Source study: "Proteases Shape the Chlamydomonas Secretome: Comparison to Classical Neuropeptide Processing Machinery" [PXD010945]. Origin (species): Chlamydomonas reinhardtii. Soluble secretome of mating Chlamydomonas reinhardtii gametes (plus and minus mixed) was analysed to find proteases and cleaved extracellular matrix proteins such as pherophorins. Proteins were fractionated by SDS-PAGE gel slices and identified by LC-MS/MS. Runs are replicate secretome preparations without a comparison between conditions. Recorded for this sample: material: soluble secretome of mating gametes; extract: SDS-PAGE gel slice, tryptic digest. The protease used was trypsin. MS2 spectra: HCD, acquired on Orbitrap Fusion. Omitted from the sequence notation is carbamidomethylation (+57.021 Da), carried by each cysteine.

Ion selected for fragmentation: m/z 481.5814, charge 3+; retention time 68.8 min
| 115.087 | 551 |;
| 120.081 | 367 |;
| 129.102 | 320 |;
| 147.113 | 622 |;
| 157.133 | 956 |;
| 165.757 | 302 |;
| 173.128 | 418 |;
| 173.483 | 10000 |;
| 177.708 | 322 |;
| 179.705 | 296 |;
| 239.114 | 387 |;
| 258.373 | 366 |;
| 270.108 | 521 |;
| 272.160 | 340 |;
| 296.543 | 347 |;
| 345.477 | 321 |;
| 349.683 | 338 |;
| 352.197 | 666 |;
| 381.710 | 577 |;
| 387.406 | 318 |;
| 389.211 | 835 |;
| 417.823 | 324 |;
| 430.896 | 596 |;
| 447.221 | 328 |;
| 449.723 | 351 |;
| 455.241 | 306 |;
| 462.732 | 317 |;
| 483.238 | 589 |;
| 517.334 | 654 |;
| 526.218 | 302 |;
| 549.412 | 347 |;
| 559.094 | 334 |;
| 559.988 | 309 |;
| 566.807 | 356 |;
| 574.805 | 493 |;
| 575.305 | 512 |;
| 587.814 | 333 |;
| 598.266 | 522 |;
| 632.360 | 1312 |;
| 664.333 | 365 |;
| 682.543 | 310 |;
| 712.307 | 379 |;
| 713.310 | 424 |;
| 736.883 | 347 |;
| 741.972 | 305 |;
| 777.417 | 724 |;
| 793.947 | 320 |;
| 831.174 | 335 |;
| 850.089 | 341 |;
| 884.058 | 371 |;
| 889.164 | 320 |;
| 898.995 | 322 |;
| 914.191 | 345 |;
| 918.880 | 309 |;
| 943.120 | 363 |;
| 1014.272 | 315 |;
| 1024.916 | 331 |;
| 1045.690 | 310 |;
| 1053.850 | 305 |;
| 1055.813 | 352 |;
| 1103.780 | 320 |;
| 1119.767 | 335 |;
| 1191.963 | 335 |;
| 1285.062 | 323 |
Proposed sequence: HTIMDNVDTAVVK
Conf.: very strong, 99%
Also possible: none
Chemical formula: C61H103N17O21S; Calculated monoisotopic mass: 1441.7235 Da; Mass error: -0.8 ppm; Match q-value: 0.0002; Protein match: Uncharacterized protein (CHLRE_09g405050v5, A0A2K3DCJ3); Location: 82-94; Protein's organism: Chlamydomonas reinhardtii; Order taken from the database: H1-T2, T9-A10
Annotation:
| 115.087 | 551 | unknown;
| 120.081 | 367 | unknown;
| 129.102 | 320 | y(1)-H2O;
| 147.113 | 622 | y(1);
| 157.133 | 956 | unknown;
| 165.757 | 302 | unknown;
| 173.128 | 418 | y(3)++;
| 173.483 | 10000 | unknown;
| 177.708 | 322 | unknown;
| 179.705 | 296 | unknown;
| 239.114 | 387 | b(2);
| 258.373 | 366 | unknown;
| 270.108 | 521 | unknown;
| 272.160 | 340 | unknown;
| 296.543 | 347 | unknown;
| 345.477 | 321 | unknown;
| 349.683 | 338 | unknown;
| 352.197 | 666 | b(3);
| 381.710 | 577 | unknown;
| 387.406 | 318 | unknown;
| 389.211 | 835 | unknown;
| 417.823 | 324 | unknown;
| 430.896 | 596 | unknown;
| 447.221 | 328 | unknown;
| 449.723 | 351 | unknown;
| 455.241 | 306 | a(4);
| 462.732 | 317 | unknown;
| 483.238 | 589 | b(4);
| 517.334 | 654 | y(5);
| 526.218 | 302 | unknown;
| 549.412 | 347 | unknown;
| 559.094 | 334 | unknown;
| 559.988 | 309 | unknown;
| 566.807 | 356 | unknown;
| 574.805 | 493 | unknown;
| 575.305 | 512 | unknown;
| 587.814 | 333 | unknown;
| 598.266 | 522 | b(5);
| 632.360 | 1312 | y(6);
| 664.333 | 365 | unknown;
| 682.543 | 310 | unknown;
| 712.307 | 379 | b(6);
| 713.310 | 424 | unknown;
| 736.883 | 347 | unknown;
| 741.972 | 305 | unknown;
| 777.417 | 724 | unknown;
| 793.947 | 320 | unknown;
| 831.174 | 335 | unknown;
| 850.089 | 341 | unknown;
| 884.058 | 371 | unknown;
| 889.164 | 320 | unknown;
| 898.995 | 322 | unknown;
| 914.191 | 345 | unknown;
| 918.880 | 309 | unknown;
| 943.120 | 363 | unknown;
| 1014.272 | 315 | unknown;
| 1024.916 | 331 | unknown;
| 1045.690 | 310 | unknown;
| 1053.850 | 305 | unknown;
| 1055.813 | 352 | unknown;
| 1103.780 | 320 | unknown;
| 1119.767 | 335 | unknown;
| 1191.963 | 335 | unknown;
| 1285.062 | 323 | unknown